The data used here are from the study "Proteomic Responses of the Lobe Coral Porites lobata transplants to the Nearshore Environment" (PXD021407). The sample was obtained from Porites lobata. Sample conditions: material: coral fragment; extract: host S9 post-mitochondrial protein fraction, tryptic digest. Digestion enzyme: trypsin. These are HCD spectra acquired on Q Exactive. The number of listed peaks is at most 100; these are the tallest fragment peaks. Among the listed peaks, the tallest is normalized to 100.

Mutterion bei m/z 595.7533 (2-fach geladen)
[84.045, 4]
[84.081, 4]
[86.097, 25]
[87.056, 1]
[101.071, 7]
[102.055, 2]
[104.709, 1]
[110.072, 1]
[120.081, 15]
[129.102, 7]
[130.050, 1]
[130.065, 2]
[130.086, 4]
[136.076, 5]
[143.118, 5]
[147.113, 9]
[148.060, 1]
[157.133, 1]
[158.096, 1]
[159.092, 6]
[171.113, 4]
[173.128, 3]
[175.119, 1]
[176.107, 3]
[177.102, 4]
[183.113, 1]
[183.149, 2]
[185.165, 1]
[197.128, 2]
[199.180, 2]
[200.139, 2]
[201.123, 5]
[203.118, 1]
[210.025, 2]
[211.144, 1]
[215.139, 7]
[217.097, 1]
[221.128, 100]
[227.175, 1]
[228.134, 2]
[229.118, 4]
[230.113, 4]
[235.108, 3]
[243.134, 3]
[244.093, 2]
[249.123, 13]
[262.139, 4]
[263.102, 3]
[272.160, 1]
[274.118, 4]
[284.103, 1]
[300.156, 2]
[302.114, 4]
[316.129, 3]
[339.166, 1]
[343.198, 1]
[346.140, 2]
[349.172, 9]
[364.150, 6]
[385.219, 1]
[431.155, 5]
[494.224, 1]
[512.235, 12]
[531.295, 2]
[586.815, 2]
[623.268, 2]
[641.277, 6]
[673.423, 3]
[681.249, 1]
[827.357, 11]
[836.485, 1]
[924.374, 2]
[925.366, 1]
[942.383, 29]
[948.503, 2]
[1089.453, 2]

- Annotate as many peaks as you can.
  y1 +K (147.113), y2 +D (262.139), y3 +S (349.172), y4 +Y (512.235), y5 +E (641.277), y6 +W (827.357), y7 +D (942.383), y8 +F (1089.453), b2 +TF (249.123), b3 +D (364.150), y1-H2O (129.102), y1-NH3 (130.086), y4-H2O (494.224), y5-H2O (623.268), y7-H2O (924.374), y7-NH3 (925.366), b3-H2O (346.140), a2 (221.128), internal FD-CO (235.108), internal FD (263.102), internal DW-CO (274.118), internal DW (302.114), internal WE (316.129), internal DWE (431.155), immonium E-H2O (84.045), immonium K-NH3 (84.081), immonium E (102.055), immonium F (120.081), immonium Y (136.076), immonium W (159.092)

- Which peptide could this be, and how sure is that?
  TFDWEYSDK
Probability: 99%

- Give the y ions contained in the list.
  y1, y2, y3, y4, y5, y6, y7 and y8.